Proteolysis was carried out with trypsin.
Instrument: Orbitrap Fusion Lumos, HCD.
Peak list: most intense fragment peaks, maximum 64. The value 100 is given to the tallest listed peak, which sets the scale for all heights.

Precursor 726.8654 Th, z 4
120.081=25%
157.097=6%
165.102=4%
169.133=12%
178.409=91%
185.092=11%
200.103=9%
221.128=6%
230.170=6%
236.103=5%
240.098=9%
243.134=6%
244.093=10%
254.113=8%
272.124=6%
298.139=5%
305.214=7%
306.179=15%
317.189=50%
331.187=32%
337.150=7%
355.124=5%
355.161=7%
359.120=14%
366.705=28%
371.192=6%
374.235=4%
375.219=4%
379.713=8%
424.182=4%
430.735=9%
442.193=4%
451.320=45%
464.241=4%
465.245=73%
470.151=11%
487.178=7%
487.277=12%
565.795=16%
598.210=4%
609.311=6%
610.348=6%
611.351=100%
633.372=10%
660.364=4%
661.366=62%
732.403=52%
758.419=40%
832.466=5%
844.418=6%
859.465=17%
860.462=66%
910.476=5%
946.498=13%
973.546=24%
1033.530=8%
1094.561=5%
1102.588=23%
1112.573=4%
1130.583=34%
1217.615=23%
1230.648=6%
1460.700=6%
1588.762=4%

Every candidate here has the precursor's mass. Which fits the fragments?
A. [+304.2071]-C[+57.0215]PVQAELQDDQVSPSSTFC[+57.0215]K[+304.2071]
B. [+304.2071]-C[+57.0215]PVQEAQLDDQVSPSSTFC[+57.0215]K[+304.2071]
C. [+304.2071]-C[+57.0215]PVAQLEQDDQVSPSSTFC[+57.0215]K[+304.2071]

C, sequence [+304.2071]-C[+57.0215]PVAQLEQDDQVSPSSTFC[+57.0215]K[+304.2071]. The matched b and y ions number 19 for A, 17 for B and 21 for C.

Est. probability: 0.99
Assignments:
120.081,F immonium
157.097,int(SP-CO)
185.092,int(SP)
200.103,int(AQ)
243.134,int(LE)
244.093,int(QD)
254.113,int(SPS-H2O)
272.124,int(SPS)
305.214,cleaved tag
306.179,y2^2
359.120,int(QDD)
371.192,int(QLE)
379.713,y3^2
451.320,y1
465.245,b1
487.178,int(QDDQ)
565.795,y7^2
609.311,y8^2
611.351,y2
633.372,a3
661.366,b3
732.403,b4
758.419,y3
832.466,a5
859.465,y4
860.462,b5
946.498,y5
973.546,b6
1033.530,y6
1102.588,b7
1112.573,y7-H2O
1130.583,y7
1217.615,y8
1230.648,b8
1460.700,b10
1588.762,b11